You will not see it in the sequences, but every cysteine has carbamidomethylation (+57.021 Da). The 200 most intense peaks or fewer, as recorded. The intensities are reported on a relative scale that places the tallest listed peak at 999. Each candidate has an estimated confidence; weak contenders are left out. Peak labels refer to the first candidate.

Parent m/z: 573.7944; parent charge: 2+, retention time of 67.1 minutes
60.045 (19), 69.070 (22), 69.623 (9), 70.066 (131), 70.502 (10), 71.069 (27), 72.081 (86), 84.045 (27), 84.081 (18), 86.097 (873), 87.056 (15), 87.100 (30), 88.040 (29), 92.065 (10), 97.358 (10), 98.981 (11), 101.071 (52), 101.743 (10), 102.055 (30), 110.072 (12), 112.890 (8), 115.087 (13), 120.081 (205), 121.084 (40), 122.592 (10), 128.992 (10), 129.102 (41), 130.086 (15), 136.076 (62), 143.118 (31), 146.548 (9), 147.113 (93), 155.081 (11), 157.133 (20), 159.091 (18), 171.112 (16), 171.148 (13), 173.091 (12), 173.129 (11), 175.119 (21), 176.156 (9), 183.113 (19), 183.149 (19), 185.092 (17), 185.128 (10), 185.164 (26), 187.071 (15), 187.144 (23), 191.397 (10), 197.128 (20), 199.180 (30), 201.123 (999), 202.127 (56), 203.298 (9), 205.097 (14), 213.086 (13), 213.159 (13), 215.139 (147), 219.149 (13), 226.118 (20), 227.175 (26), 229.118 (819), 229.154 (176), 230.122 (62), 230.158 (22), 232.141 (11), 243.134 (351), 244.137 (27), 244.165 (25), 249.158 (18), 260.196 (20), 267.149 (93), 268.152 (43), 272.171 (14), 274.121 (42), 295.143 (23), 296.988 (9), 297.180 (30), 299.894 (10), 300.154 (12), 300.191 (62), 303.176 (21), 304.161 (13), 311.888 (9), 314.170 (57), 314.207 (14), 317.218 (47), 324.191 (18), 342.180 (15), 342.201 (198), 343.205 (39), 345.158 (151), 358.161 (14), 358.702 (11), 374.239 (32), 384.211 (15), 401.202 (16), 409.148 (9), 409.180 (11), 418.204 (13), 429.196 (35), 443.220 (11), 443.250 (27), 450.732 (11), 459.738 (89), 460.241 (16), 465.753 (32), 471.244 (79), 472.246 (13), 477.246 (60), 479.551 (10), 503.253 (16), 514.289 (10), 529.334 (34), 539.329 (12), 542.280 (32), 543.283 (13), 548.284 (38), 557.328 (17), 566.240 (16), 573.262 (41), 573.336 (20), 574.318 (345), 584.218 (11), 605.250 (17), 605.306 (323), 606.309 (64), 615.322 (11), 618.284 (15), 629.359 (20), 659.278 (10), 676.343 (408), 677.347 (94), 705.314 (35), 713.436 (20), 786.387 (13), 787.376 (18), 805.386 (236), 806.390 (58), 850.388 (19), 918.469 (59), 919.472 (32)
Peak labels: [(201.123, "a2"), (86.097, "L/I immonium"), (229.118, "b2"), (676.343, "y7"), (243.134, "internal IE"), (605.306, "y6"), (805.386, "y8"), (342.201, "b3"), (215.139, "internal IE-CO"), (677.347, "y7 iso1"), (147.113, "y1"), (459.738, "y9^2+"), (471.244, "b4"), (606.309, "y6 iso1"), (230.122, "b2 iso1"), (300.191, "y3-NH3"), (477.246, "y4"), (918.469, "y9"), (806.390, "y8 iso1"), (314.170, "internal IEA"), (202.127, "a2 iso1"), (317.218, "y3"), (129.102, "y1-H2O"), (343.205, "b3 iso1"), (548.284, "y5"), (919.472, "y9 iso1"), (542.280, "b5"), (143.118, "internal GL-CO"), (102.055, "E immonium"), (199.180, "internal II-CO"), (87.100, "L/I immonium iso1"), (88.040, "a1"), (244.137, "internal IE iso1"), (443.250, "a4"), (84.045, "E-H2O immonium"), (227.175, "internal II"), (260.196, "y2"), (84.081, "K-NH3 immonium"), (787.376, "y8-H2O"), (324.191, "b3-H2O"), (171.112, "internal GL"), (460.241, "y9^2+ iso1"), (130.086, "y1-NH3"), (314.207, "a3"), (543.283, "b5 iso1"), (472.246, "b4 iso1"), (450.732, "y9-H2O^2+"), (514.289, "a5")]
Plausible peptides:
* DIIEAGACGLK: confident, 99%
PTMs: only the fixed ones | Theoretical neutral mass: 1145.5751 Da | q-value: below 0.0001 | Measured neutral mass: 1145.574 Da

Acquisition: Source organism: Cryptococcus neoformans VNI. Conditions of this sample: strain: clinical isolate 2807 (VNI); material: cytoplasmic protein extract of yeast cells; medium: minimal medium. Proteins were cut into peptides with trypsin. Tandem mass spectra were obtained on Q Exactive HF.